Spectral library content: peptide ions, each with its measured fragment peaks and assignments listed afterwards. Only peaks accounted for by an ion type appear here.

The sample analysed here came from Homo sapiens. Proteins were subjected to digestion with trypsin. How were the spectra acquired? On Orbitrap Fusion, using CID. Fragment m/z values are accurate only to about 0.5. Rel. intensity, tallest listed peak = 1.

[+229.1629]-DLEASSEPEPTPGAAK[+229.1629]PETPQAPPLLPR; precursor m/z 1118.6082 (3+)
587.4 0.20 (b3+)
658.3 0.20 (b4+)
692.5 0.20 (y6+)
745.5 0.09 (b5+ or y7-H2O+)
763.4 0.17 (y7+)
832.4 0.09 (b6+)
872.5 0.10 (y14++)
936.9 0.06 (y16++)
961.4 1.00 (b7+)
962.5 0.40 (b7+ M+1)
985.3 0.76 (y17++)
988.7 0.18 (y9+)
1020.0 0.28 (b16++)
1036.1 0.12 (y18++)
1084.4 0.82 (y19++)
1089.6 0.07 (y10+)
1174.8 0.10 (b19-H2O++)
1183.7 0.14 (b19++)
1187.5 0.22 (b9+)
1197.5 0.75 (y21++)
1315.8 0.67 (y12+)
1316.8 0.62 (y12+ M+1)
1420.0 0.08 (b24-H2O++)
1590.3 0.12 (b27++)
Confidence: 0.99

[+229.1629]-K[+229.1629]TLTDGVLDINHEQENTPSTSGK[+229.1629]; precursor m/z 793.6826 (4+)
433.2 0.16 (y2+)
520.4 0.29 (y3+)
621.4 0.21 (y4+)
632.6 0.45 (b13+++)
675.1 0.52 (b14+++)
701.5 0.30 (b9++)
708.5 0.20 (y5+)
718.2 0.58 (b15+++)
756.2 0.76 (b16+++)
772.3 0.31 (y12++)
805.5 1.00 (y6+)
806.4 0.40 (y6+ M+1)
815.0 0.13 (b11++)
886.0 0.16 (y14++)
906.5 0.14 (y7+)
948.2 0.09 (b13++)
1000.2 0.10 (y16++)
1012.1 0.08 (b14++)
1020.4 0.19 (y8+)
1076.7 0.12 (b15++)
1149.6 0.08 (y9+)
1184.2 0.29 (b17++)
1186.0 0.17 (y20++)
Confidence: 0.99